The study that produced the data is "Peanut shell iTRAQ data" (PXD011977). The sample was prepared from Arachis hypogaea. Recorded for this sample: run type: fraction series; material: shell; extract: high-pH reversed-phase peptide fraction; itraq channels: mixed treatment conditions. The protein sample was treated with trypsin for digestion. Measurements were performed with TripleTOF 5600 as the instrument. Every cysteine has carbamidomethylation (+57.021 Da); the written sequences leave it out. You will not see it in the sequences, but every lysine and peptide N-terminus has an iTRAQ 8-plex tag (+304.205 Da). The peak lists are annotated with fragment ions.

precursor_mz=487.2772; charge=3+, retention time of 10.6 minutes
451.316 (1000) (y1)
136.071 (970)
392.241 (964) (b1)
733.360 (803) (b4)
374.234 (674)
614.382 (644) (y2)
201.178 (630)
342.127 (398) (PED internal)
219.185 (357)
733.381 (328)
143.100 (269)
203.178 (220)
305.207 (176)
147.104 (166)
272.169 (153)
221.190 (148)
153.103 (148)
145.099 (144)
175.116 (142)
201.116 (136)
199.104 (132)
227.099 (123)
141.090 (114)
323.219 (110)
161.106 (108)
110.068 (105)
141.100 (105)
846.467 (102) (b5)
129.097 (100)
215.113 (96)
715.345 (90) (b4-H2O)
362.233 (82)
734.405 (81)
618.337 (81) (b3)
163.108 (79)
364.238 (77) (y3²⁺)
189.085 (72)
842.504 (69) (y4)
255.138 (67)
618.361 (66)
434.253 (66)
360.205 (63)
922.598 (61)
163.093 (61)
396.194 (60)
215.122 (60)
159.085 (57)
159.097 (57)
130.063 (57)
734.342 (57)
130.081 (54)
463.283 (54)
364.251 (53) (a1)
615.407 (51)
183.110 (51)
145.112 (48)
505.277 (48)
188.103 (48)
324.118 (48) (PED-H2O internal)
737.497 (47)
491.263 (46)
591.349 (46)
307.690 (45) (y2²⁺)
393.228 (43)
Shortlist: {"SPEDIYK": "95%"}
Mods: only the fixed ones | Explained intensity: 38% | Protein match: 26S proteasome non-ATPase regulatory subunit 2 homolog (Ahy_A03g015199, A0A445E060) | Residues: 340-346